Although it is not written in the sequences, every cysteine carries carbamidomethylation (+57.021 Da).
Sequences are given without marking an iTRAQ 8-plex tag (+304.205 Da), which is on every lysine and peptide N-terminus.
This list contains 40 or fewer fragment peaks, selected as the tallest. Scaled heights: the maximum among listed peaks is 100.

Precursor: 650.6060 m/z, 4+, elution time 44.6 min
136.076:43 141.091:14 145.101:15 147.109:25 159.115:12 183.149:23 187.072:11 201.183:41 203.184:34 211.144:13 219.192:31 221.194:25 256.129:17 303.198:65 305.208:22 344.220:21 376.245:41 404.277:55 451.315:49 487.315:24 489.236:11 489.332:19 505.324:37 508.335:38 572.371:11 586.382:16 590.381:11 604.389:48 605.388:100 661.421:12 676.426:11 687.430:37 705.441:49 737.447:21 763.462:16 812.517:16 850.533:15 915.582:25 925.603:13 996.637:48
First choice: VTVTPIYDDGEGVSVSAPGK (0.99)
PTMs: only the fixed ones
Chemical formula: C101[13C]14H187N27[15N]2O38
Calculated monoisotopic mass: 2598.4002 Da
Precursor mass error: -2.0 ppm
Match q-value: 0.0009
Order not fixed by the main ion series: P5-I6, Y7-V15
Peak labels: imm(Y) (136.076); int. PI-CO (183.149); int. GE (187.072); int. PI (211.144); int. SAP (256.129); y3^2+ (303.198); cleaved tag (305.208); b1 (404.277); y1 (451.315); b2-H2O (487.315); b2 (505.324); y2 (508.335); b3-H2O (586.382); b3 (604.389); y3 (605.388); y4 (676.426); b4-H2O (687.430); b4 (705.441); y5 (763.462); b6 (915.582)

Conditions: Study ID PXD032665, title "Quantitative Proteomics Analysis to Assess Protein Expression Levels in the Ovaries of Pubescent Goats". Species sampled: Capra hircus. The sample: strain: Anhui white goat; material: ovary; itraq mix: prepubertal and pubertal ovaries. Proteins were cut into peptides with trypsin. MS instrument: Q Exactive HF.